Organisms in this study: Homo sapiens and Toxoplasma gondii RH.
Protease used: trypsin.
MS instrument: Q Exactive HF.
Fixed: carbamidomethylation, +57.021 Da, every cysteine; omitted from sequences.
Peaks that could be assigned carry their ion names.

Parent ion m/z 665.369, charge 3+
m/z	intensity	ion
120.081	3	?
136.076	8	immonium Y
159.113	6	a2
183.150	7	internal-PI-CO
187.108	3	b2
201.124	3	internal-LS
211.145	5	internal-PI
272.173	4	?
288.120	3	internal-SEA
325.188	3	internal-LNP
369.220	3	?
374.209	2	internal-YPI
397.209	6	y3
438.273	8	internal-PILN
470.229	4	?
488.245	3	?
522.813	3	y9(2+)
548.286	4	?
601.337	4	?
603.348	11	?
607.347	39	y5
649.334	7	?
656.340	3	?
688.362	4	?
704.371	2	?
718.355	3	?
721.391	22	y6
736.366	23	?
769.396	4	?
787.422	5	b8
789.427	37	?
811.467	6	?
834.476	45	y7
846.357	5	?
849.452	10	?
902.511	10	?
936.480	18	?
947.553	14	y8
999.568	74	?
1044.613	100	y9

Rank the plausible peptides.
SVLSLSEAYPILNPLYSK (secure, 99%)
Apparently also in the isolation window: ESLPLWSDLLR, 2+, precursor 664.87. Ions: y5 = 603.348, y6 = 789.427, y7 = 902.511, y8 = 999.568